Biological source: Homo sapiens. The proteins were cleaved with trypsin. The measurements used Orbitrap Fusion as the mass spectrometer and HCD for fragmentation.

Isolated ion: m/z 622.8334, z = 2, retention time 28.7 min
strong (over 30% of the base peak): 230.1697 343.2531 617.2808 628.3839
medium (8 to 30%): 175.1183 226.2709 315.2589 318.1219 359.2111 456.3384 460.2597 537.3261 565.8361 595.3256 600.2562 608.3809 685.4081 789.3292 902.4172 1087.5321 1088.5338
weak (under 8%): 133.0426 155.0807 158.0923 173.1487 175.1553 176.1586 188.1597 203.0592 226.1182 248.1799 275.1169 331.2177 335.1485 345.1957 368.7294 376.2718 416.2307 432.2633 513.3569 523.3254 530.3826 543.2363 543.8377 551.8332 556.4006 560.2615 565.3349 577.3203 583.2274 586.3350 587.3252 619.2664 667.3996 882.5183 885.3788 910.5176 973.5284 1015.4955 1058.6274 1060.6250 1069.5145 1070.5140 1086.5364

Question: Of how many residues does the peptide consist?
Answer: The peptide is 9 residues long.

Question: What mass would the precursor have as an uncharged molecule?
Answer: 1243.652 Da, i.e. (m/z − 1.00728) × 2.

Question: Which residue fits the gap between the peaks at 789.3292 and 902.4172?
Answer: Observed 113.0880, residue mass 113.0841, matched to leucine or isoleucine (L/I).

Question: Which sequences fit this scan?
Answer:
1. [TMT6plex]-IIGDGPQC[Carbamidomethyl]R (99%)

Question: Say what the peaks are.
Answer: 133.0426 immonium C(cam) | 155.0807 int(GP) | 158.0923 y1-NH3 | 175.1183 y1 | 226.1182 int(PQ) | 230.1697 whole tag | 315.2589 a1 | 318.1219 y2-NH3 | 335.1485 y2 | 343.2531 b1 | 456.3384 b2 | 513.3569 b3 | 543.2363 y4-NH3 | 560.2615 y4 | 600.2562 y5-NH3 | 617.2808 y5 | 628.3839 b4 | 667.3996 b5-H2O | 685.4081 b5 | 789.3292 y7 | 882.5183 a7 | 885.3788 y8-NH3 | 902.4172 y8 | 910.5176 b7

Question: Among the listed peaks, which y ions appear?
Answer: y1, y2, y4, y5, y7 and y8.

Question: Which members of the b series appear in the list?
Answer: b1, b2, b3, b4, b5 and b7.